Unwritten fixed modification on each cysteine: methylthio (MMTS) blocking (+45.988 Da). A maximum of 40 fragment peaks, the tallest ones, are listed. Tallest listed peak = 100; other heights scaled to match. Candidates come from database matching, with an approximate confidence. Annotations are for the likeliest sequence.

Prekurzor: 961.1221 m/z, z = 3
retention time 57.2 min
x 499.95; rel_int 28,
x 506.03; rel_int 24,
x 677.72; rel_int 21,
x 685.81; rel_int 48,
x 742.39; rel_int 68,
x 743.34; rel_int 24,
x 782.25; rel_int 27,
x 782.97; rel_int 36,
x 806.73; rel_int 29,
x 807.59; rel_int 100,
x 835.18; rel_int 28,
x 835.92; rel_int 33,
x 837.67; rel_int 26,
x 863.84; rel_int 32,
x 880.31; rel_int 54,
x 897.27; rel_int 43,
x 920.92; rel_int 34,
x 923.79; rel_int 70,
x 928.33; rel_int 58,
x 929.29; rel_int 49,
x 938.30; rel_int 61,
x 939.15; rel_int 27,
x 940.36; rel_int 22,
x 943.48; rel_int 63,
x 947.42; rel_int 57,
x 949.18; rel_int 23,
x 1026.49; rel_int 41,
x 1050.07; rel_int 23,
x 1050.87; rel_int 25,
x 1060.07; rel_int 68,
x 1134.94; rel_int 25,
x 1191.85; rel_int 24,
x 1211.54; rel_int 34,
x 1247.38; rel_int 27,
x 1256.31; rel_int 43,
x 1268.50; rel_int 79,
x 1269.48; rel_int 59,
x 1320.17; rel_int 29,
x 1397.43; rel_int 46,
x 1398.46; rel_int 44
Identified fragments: y13+ 1268.50, b6+ 742.39, y18++ 938.30, y13+ iso1 1269.48, b16++ 928.33, y24+++ or y9-NH3+ 880.31, b11++ 685.81, y14+ 1397.43, y14+ iso1 1398.46, y9+ 897.27, y10+ 1026.49, y12+ 1211.54, b14++ 835.92, b15++ 863.84, b13++ 806.73, y8+ 782.25, y23+++ 837.67, y21++ 1134.94, b6+ iso1 743.34, y6+ 506.03, b18++ 1050.07
Sequences that fit:
1. LEKEIETYHNLLEGGQEDFESSGAGK at M+1: 0.70
2. LEKEIETYHNLLEGGQ[Deamidated]EDFESSGAGK: 0.10
3. LEKEIETYHN[Deamidated]LLEGGQEDFESSGAGK: 0.10
4. another sequence or form: 0.10
Source protein: Keratin, type I cytoskeletal 9 (KRT9, P35527); Position in protein: 447-472

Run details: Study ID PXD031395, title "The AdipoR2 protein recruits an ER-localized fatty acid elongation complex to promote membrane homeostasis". Species in the dataset: Caenorhabditis elegans and Homo sapiens. Recorded for this sample: material: whole worms; extract: anti-HA immunoprecipitate; method: Orbitrap Fusion, CID ion trap. The protease used was trypsin. Fragmentation by CID. Fragment tolerance: 0.5 m/z.